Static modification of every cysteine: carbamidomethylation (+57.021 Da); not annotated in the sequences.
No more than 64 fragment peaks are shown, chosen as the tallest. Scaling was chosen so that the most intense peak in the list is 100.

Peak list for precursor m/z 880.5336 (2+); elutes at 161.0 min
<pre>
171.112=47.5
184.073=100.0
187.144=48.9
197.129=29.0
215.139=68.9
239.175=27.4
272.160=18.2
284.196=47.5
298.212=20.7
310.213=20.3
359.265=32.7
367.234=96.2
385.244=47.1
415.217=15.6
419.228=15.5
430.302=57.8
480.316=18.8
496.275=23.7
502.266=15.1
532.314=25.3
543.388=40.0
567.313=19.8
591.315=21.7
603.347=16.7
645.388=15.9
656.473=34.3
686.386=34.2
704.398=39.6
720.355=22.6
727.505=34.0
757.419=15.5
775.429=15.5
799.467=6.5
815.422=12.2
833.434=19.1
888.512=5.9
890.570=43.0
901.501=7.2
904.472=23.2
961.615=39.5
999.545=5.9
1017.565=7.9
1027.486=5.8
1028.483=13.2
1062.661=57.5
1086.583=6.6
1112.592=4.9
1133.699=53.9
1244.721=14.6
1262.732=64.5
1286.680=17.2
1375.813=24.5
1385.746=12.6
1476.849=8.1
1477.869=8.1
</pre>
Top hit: GLLTLEATAYALLALVK (99%)
Molecular formula: C83H142N18O23
Explained intensity: 63%
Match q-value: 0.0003
From protein: LOW QUALITY PROTEIN: complement C3 (LOC106586139, A0A1S3PMF1)
Protein positions: 1213-1229
Neutral mass: 1759.053 Da
Ion assignments: b(4)-18 (367.234), int(LT) (215.139), y(12) (1262.732), y(4) (430.302), y(10) (1062.661), y(11) (1133.699), int(LT-28) (187.144), b(3) (284.196), b(2) (171.112), b(4) (385.244), y(8) (890.570), y(5) (543.388), y(9) (961.615), y(6) (656.473), y(7) (727.505), y(3) (359.265), int(LT-18) (197.129), y(13) (1375.813), int(ALL) (298.212), b(5)-18 (480.316), int(TLEA) (415.217), int(AYAL) (419.228), y(12)-18 (1244.721), y(14) (1476.849), b(11)-18 (1086.583), b(8) (799.467)

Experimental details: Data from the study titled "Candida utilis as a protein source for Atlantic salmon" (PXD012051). The sample analysed here came from Salmo salar. Experimental condition: material: blood plasma. For digestion, trypsin was used. Instrument of acquisition: Q Exactive.